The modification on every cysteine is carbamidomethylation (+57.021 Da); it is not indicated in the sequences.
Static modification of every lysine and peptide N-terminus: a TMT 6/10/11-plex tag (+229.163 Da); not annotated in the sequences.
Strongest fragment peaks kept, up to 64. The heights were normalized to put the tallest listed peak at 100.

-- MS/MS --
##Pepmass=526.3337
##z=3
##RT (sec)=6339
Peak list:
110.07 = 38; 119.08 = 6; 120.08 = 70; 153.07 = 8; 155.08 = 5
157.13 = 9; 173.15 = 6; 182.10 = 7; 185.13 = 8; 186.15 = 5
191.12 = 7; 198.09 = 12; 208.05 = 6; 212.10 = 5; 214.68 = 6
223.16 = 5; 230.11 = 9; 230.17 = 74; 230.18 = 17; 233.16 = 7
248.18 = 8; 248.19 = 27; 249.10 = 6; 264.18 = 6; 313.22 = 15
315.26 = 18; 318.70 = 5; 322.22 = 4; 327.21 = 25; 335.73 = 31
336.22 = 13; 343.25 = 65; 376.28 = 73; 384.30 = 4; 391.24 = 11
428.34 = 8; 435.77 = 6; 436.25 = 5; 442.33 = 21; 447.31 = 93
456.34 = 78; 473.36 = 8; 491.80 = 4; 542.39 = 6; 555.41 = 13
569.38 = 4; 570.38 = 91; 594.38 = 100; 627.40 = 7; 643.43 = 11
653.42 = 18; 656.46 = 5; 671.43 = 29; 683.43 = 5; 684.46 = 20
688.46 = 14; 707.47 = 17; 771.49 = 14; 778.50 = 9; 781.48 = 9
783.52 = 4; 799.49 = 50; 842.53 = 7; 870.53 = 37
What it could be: {"LINTQAIFAK": 0.99}
Chemical formula: C68[13C]8H127N15[15N]2O18; Theoretical neutral mass: 1575.9754 Da; Intensity explained: 69%; Taxon: Homo sapiens; Measured neutral mass: 1575.979 Da
Annotated peaks: 376.28 y1 +K | 447.31 y2 +A | 594.38 y3 +F | 707.47 y4 +I | 778.50 y5 +A | 343.25 b1 +L | 456.34 b2 +I | 570.38 b3 +N | 671.43 b4 +T | 799.49 b5 +Q | 870.53 b6 +A | 653.42 b4-H2O | 781.48 b5-H2O | 315.26 a1 | 428.34 a2 | 542.39 a3 | 643.43 a4 | 771.49 a5 | 842.53 a6 | 157.13 internal AI-CO | 185.13 internal AI | 212.10 internal TQ-H2O | 230.11 internal TQ | 120.08 imm F | 230.17 tag ion

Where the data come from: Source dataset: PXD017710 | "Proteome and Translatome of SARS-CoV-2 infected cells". The sample under study is from Homo sapiens. Proteolysis was carried out with trypsin. Instrument: Q Exactive HF; fragmentation: HCD.